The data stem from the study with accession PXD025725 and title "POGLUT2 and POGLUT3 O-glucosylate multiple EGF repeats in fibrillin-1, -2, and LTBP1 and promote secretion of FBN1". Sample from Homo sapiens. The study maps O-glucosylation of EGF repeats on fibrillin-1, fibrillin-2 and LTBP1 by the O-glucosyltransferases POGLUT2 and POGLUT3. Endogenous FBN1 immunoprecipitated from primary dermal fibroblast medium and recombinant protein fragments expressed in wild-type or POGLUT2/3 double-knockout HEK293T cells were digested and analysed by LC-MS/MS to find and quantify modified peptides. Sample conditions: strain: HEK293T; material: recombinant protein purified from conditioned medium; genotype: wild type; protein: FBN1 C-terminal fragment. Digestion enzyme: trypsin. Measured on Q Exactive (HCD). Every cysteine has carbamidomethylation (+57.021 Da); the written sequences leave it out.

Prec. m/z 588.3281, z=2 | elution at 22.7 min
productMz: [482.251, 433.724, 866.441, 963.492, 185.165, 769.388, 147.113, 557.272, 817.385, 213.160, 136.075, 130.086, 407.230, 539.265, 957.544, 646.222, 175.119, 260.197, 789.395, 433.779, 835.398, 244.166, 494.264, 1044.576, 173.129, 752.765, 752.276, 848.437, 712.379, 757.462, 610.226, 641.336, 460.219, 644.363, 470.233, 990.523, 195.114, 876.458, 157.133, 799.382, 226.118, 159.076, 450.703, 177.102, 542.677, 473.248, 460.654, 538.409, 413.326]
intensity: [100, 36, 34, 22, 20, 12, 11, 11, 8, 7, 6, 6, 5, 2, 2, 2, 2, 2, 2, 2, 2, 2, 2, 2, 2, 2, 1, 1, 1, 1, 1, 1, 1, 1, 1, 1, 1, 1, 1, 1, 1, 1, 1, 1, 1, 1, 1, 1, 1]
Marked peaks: y(1) at 147.113 | y(3) at 407.230 | y(4) at 494.264 | y(5) at 641.336 | y(7) at 769.388 | y(8) at 866.441 | y(8)(2+) at 433.724 | y(9) at 963.492 | y(9)(2+) at 482.251 | b(2) at 213.160 | y(1)-NH3 at 130.086 | y(8)-H2O at 848.437 | y(9)-H2O(2+) at 473.248 | a(2) at 185.165 | int PP at 195.114 | int PGA at 226.118 | int PGAFS at 460.219 | int PPGAFS at 557.272 | imm(Y) at 136.075
Match: VIPPGAFSPYK
Confidence: confident
Modifications: none
Chemical formula: C58H86N12O14
Matched intensity: 84%
Bond coverage: 7 of 10
Protein: Slit homolog 2 protein (SLIT2, O94813)
Protein positions: 314-324
Species: Homo sapiens
Residues the ladder does not order: V1-I2, G5-A6, P9-Y10